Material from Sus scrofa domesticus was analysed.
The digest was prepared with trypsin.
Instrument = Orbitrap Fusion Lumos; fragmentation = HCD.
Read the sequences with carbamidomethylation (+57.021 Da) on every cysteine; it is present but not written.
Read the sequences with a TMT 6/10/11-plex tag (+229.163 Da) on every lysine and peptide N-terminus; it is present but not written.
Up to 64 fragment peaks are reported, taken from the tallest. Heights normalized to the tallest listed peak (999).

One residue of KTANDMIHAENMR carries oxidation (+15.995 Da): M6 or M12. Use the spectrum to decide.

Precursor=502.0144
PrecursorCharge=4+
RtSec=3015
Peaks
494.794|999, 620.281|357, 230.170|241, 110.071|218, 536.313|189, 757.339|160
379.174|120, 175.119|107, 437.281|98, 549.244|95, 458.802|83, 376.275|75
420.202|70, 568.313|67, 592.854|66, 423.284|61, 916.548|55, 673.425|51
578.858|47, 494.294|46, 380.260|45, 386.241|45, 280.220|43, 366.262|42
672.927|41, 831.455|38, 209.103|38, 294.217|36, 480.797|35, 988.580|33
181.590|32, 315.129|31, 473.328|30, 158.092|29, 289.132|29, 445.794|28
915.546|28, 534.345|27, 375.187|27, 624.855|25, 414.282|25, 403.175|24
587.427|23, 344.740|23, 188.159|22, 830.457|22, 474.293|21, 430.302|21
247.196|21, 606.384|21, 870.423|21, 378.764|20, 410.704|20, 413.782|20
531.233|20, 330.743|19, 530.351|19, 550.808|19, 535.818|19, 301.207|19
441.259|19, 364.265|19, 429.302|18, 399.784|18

With the modification at M6, the peptide reads KTANDM[Oxidation]IHAENMR. The assignment to M6 agrees with y6^2+ at 379.174, y5 at 620.281 and y6 at 757.339, while the assignment to M12 does not.

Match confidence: confident, 99%
Matched peaks: 110.071 is imm. H | 158.092 is y1-17 | 175.119 is y1 | 209.103 is internal HA | 230.170 is cleaved tag | 289.132 is y2-17 | 294.217 is b1^2+ | 315.129 is internal AEN | 344.740 is b2^2+ | 379.174 is y6^2+ | 380.260 is b3^2+ | 403.175 is y3-17 | 420.202 is y3 | 437.281 is b4^2+ | 494.794 is b5^2+ | 531.233 is y4-18 | 549.244 is y4 | 568.313 is b6^2+ | 587.427 is b1 | 620.281 is y5 | 624.855 is b7^2+ | 757.339 is y6 | 870.423 is y7 | 988.580 is b5